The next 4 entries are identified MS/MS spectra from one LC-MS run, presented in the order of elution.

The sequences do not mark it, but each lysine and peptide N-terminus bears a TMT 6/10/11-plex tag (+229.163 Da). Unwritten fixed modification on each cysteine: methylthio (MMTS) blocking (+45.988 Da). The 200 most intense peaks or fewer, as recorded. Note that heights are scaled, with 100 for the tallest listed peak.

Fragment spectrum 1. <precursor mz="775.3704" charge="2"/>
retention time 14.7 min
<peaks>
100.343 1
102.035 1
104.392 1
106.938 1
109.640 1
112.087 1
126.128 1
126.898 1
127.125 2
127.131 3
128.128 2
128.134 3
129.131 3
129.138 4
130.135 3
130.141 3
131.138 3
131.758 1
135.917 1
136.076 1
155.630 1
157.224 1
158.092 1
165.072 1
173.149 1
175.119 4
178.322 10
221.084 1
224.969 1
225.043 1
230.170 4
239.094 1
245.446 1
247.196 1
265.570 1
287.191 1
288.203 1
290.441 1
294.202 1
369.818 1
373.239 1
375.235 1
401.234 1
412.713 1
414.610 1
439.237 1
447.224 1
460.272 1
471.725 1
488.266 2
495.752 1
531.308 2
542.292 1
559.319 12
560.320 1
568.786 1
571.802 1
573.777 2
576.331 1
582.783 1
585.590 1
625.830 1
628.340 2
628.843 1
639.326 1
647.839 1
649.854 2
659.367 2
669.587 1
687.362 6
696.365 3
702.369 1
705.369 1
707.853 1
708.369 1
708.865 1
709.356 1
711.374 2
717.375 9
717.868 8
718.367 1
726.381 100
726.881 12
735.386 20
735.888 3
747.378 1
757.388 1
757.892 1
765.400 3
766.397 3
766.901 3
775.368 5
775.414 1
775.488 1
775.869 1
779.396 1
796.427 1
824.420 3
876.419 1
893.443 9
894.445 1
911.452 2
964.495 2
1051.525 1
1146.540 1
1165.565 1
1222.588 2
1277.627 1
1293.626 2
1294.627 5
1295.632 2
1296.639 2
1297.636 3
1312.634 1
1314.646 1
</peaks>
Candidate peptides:
#1 GNSAQHS[Phospho]PSSLR (prob. 85%)
#2 GNSAQHSPS[Phospho]SLR (prob. 5%)
#3 GNSAQHSPSS[Phospho]LR (prob. 5%)
These differ only in where the modification sits.
Ion assignments under the best match: 726.381 = precursor-H3PO4²⁺, 559.319 = y5, 726.881 = precursor-H3PO4²⁺ 13C, 893.443 = b7-H3PO4, 687.362 = b5, 775.368 = precursor²⁺, 129.138 = reporter, 175.119 = y1, 230.170 = cleaved tag, 131.138 = reporter, 130.135 = reporter, 765.400 = y7-H3PO4, 129.131 = reporter, 766.397 = y7-H3PO4 13C, 127.131 = reporter, 128.134 = reporter, 824.420 = b6, 130.141 = reporter, 628.340 = y6-H3PO4, 488.266 = b3, 127.125 = reporter, 128.128 = reporter, 659.367 = a5, 964.495 = y9-H3PO4, 126.128 = reporter, 288.203 = y2, 1051.525 = y10-H3PO4, 796.427 = a6, 447.224 = b7-H3PO4²⁺, 582.783 = b10-H3PO4²⁺, 401.234 = b2, 775.869 = precursor²⁺ 13C, 375.235 = y3, 894.445 = b7-H3PO4 13C, 495.752 = b8-H3PO4²⁺, 460.272 = a3, 639.326 = b11-H3PO4²⁺, 412.713 = b6²⁺, 287.191 = b1, 1165.565 = y11-H3PO4, 560.320 = y5 13C, 542.292 = y5-NH3, 112.087 = imm. R-NH3, 373.239 = a2, 158.092 = y1-NH3

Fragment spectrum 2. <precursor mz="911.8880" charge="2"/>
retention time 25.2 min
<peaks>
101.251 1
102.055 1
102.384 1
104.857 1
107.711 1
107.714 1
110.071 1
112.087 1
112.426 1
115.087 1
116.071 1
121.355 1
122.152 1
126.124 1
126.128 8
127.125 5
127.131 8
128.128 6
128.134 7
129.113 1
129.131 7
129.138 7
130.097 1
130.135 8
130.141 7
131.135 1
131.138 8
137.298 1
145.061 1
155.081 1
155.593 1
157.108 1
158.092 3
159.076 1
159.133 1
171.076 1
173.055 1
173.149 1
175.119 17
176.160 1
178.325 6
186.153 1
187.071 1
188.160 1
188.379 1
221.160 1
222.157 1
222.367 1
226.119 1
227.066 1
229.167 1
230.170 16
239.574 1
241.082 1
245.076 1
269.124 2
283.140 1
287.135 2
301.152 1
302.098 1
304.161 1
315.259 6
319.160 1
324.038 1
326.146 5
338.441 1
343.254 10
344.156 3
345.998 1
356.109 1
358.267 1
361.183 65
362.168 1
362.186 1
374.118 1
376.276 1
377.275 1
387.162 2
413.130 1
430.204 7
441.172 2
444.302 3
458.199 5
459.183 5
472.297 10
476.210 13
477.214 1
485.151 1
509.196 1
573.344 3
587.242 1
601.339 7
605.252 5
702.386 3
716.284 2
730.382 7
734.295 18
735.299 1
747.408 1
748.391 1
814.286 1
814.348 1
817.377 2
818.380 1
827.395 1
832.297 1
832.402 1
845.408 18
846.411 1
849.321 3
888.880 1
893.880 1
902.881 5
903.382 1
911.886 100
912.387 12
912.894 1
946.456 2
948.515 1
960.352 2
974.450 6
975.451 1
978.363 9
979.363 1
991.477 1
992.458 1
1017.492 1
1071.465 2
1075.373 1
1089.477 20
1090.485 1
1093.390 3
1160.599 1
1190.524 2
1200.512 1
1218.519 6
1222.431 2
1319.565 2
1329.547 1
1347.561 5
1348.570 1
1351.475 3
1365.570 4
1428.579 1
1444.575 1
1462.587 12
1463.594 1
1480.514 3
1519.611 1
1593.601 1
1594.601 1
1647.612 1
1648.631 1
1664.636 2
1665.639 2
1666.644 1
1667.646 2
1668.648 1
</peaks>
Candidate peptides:
#1 LEEEDEDEEDGER (prob. 99%)
Ion assignments: 911.886 = precursor²⁺, 361.183 = y3, 1089.477 = b7, 845.408 = b5, 734.295 = y6, 175.119 = y1, 230.170 = cleaved tag, 476.210 = y4, 1462.587 = b10, 912.387 = precursor²⁺ 13C, 472.297 = b2, 343.254 = b1, 978.363 = y8, 127.131 = reporter, 131.138 = reporter, 130.135 = reporter, 126.128 = reporter, 601.339 = b3, 129.131 = reporter, 129.138 = reporter, 130.141 = reporter, 128.134 = reporter, 730.382 = b4, 974.450 = b6, 315.259 = a1, 128.128 = reporter, 1218.519 = b8, 605.252 = y5, 459.183 = y4-NH3, 1347.561 = b9, 127.125 = reporter, 458.199 = y4-H2O, 902.881 = precursor-H2O²⁺, 344.156 = y3-NH3, 444.302 = a2, 849.321 = y7, 573.344 = a3, 158.092 = y1-NH3, 1093.390 = y9, 702.386 = a4, 1351.475 = y11, 1480.514 = y12, 946.456 = a6, 1222.431 = y10, 960.352 = y8-H2O, 716.284 = y6-H2O, 287.135 = y2-NH3, 1071.465 = b7-H2O, 1190.524 = a8, 1319.565 = a9, 102.055 = imm. E, 846.411 = b5 13C, 1090.485 = b7 13C, 1329.547 = b9-H2O, 362.186 = y3 13C, 245.076 = ED internal, 187.071 = GE internal, 1463.594 = b10 13C, 302.098 = EDG internal, 304.161 = y2, 735.299 = y6 13C, 1519.611 = b11, 903.382 = precursor-H2O²⁺ 13C, 979.363 = y8 13C, 1075.373 = y9-H2O, 356.109 = EED-H2O internal, 1444.575 = b10-H2O, 157.108 = y1-H2O, 227.066 = ED-H2O internal, 1200.512 = b8-H2O, 587.242 = y5-H2O, 477.214 = y4 13C, 975.451 = b6 13C, 112.087 = imm. R-NH3, 131.135 = reporter, 159.076 = GE-CO internal, 832.297 = y7-NH3, 827.395 = b5-H2O, 126.124 = reporter, 129.113 = imm. R, 1348.570 = b9 13C, 173.055 = DG internal, 374.118 = EED internal, 145.061 = DG-CO internal, 912.894 = precursor²⁺ 13C2

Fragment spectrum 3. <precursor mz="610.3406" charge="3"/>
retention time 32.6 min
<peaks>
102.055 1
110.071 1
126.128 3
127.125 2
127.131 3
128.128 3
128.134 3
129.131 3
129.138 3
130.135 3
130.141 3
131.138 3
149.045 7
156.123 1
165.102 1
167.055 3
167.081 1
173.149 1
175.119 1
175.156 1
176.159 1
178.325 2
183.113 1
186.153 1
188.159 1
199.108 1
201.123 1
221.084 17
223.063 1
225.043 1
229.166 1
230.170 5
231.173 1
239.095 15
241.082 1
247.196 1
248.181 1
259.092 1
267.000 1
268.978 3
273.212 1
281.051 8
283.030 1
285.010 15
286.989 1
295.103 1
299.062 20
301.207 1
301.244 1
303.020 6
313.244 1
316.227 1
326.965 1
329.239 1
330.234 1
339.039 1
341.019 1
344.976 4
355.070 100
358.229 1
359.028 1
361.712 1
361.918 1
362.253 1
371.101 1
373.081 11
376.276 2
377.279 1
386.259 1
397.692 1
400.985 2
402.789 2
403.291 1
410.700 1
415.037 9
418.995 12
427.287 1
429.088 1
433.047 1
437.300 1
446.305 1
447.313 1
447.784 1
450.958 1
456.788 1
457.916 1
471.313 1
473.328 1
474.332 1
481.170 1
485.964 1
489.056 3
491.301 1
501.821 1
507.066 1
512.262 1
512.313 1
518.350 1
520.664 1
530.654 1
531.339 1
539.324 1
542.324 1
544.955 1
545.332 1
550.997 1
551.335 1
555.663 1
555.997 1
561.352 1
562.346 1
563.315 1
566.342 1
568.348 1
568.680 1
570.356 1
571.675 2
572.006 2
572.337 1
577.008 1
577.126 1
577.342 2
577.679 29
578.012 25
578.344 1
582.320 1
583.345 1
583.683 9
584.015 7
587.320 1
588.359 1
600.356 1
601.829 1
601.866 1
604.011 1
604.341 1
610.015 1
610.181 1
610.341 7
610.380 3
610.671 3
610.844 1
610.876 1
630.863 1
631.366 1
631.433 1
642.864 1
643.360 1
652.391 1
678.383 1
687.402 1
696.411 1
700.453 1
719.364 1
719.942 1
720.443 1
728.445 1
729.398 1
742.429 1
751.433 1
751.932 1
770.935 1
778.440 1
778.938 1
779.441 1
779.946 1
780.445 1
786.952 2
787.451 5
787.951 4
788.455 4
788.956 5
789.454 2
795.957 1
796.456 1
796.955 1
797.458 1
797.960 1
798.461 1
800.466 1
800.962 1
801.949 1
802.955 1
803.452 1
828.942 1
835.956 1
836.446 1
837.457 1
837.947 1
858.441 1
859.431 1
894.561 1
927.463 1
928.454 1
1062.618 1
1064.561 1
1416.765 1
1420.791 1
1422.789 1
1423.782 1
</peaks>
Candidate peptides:
#1 QLEEES[Phospho]KAK (prob. 90%)
Ion assignments: 577.679 = precursor-H3PO4³⁺, 578.012 = precursor-H3PO4³⁺ 13C, 610.341 = precursor³⁺, 230.170 = cleaved tag, 127.131 = reporter, 130.141 = reporter, 610.671 = precursor³⁺ 13C, 129.138 = reporter, 128.134 = reporter, 128.128 = reporter, 131.138 = reporter, 130.135 = reporter, 126.128 = reporter, 129.131 = reporter, 127.125 = reporter, 376.276 = y1, 402.789 = y3²⁺, 687.402 = y8-H3PO4²⁺, 358.229 = b1, 447.313 = y2, 604.341 = precursor-H2O³⁺, 437.300 = y4-H3PO4²⁺, 501.821 = y5-H3PO4²⁺, 600.356 = b3, 927.463 = b6-H3PO4, 729.398 = b4, 630.863 = y7-H3PO4²⁺, 566.342 = y6-H3PO4²⁺, 330.234 = a1, 102.055 = imm. E, 578.344 = precursor-H3PO4³⁺ 13C2, 231.173 = cleaved tag 13C, 858.441 = b5, 678.383 = b8-H3PO4²⁺, 471.313 = b2, 643.360 = b7-H3PO4²⁺ 13C, 642.864 = b7-H3PO4²⁺, 377.279 = y1 13C, 631.366 = y7-H3PO4²⁺ 13C, 403.291 = y3²⁺ 13C

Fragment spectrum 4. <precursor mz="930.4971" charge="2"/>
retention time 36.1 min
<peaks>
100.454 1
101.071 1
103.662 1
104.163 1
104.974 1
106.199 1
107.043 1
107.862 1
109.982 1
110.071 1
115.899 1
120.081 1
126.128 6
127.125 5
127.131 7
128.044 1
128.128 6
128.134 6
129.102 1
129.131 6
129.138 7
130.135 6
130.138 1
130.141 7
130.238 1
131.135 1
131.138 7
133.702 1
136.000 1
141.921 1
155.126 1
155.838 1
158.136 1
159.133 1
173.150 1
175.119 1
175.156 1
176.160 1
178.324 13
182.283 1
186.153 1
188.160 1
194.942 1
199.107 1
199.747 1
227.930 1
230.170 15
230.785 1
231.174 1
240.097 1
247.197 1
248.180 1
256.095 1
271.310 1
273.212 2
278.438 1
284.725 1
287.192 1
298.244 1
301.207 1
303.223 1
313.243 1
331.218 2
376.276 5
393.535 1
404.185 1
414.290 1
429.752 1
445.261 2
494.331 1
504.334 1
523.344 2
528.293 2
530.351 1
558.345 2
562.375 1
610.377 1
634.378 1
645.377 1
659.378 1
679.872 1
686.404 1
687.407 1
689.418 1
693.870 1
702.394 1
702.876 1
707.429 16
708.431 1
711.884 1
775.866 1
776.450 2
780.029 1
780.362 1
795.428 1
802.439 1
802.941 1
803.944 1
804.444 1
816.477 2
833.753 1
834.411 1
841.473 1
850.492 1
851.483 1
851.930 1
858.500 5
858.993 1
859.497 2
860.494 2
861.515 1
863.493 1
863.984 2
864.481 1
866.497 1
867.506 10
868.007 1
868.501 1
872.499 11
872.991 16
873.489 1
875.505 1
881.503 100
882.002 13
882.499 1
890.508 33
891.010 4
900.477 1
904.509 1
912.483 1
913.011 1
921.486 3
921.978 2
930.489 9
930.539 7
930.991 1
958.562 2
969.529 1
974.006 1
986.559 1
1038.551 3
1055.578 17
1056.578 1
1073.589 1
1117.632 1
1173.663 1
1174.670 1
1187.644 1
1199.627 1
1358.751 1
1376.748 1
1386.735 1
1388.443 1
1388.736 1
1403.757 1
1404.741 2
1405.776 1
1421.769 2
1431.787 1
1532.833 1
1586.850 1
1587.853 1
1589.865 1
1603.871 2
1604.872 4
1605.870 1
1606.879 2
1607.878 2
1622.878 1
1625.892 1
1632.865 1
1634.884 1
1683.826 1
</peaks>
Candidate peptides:
#1 TNLSGRQS[Phospho]PSFK (prob. 99%)
Ion assignments: 881.503 = precursor-H3PO4²⁺, 1055.578 = b8-H3PO4, 707.429 = y4, 230.170 = cleaved tag, 882.002 = precursor-H3PO4²⁺ 13C, 930.489 = precursor²⁺, 130.141 = reporter, 131.138 = reporter, 129.138 = reporter, 127.131 = reporter, 126.128 = reporter, 128.128 = reporter, 130.135 = reporter, 129.131 = reporter, 128.134 = reporter, 376.276 = y1, 127.125 = reporter, 858.500 = b6, 921.486 = precursor-H2O²⁺, 523.344 = y2, 445.261 = b2, 528.293 = b8-H3PO4²⁺, 860.494 = b6 13C2, 776.450 = y5-H3PO4, 859.497 = b6 13C, 331.218 = b1, 558.345 = b3, 958.562 = a7, 930.991 = precursor²⁺ 13C, 645.377 = b4, 986.559 = b7, 1056.578 = b8-H3PO4 13C, 530.351 = a3, 904.509 = y6-H3PO4, 689.418 = y4-H2O, 303.223 = a1, 841.473 = b6-NH3, 610.377 = y3, 969.529 = b7-NH3, 1386.735 = b11-H3PO4, 231.174 = cleaved tag 13C, 702.394 = b5, 429.752 = b6²⁺, 708.431 = y4 13C, 1117.632 = y8-H3PO4, 1431.787 = y11-H3PO4, 659.378 = y10-H3PO4²⁺, 882.499 = precursor-H3PO4²⁺ 13C2, 131.135 = reporter, 130.138 = reporter, 693.870 = b11-H3PO4²⁺, 120.081 = imm. F, 101.071 = imm. Q

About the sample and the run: This sample is of Mus musculus origin. Sample conditions: strain: C57BL/6J; material: quadriceps muscle; extract: TiO2 phosphopeptide enrichment (acetyl-lysine flow-through); sex: male; mixed groups: young, aged, aged + Corylin, pooled reference. For digestion, trypsin was used. Instrument of acquisition: Orbitrap Fusion Lumos.